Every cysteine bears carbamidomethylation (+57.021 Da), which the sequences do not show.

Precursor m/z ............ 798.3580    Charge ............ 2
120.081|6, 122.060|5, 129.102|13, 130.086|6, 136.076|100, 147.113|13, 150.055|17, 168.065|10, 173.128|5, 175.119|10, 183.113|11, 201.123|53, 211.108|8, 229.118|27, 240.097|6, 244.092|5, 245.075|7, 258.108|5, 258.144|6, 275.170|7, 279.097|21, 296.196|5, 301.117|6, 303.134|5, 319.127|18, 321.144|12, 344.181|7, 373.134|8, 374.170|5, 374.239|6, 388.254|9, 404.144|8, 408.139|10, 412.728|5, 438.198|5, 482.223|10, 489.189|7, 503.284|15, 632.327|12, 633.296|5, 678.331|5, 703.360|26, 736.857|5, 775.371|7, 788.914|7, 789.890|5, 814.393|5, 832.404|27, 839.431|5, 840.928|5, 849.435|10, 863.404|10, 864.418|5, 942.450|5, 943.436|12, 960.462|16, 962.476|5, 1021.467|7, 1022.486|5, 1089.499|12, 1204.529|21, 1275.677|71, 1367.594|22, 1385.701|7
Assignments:
| m/z | ion |
|---|---|
| 129.102 | y1-H2O+ |
| 130.086 | y1-NH3+ |
| 136.076 | imm Y |
| 147.113 | y1+ |
| 201.123 | a2+ |
| 211.108 | b2-H2O+ |
| 229.118 | b2+ |
| 240.097 | int EQ-H2O |
| 245.075 | int DE |
| 258.108 | int EQ |
| 258.144 | y2-NH3+ |
| 275.170 | y2+ |
| 279.097 | int YD |
| 373.134 | int DEQ |
| 374.170 | b3-H2O+ |
| 388.254 | y3+ |
| 408.139 | int YDE |
| 503.284 | y4+ |
| 632.327 | y5+ |
| 703.360 | y6+ |
| 814.393 | y7-H2O+ |
| 832.404 | y7+ |
| 942.450 | y8-H2O+ |
| 943.436 | y8-NH3+ |
| 960.462 | y8+ |
| 1089.499 | y9+ |
| 1204.529 | y10+ |
| 1367.594 | y11+ |
Candidates, best first:
1. EVYDEQEAEDLQK, 99%
Modifications: none; Formula: C67H102N16O29; Error: +1.0 ppm; Intensity explained: 59%; Bond coverage: 11 of 12; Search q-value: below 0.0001; Precursor neutral mass: 1594.701 Da

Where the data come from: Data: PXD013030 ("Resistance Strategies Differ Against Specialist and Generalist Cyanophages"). Sample details: organism: Synechococcus; treatment: cyanophage infection. Protease: trypsin. For these measurements the instrument was Q Exactive and fragmentation was done by HCD.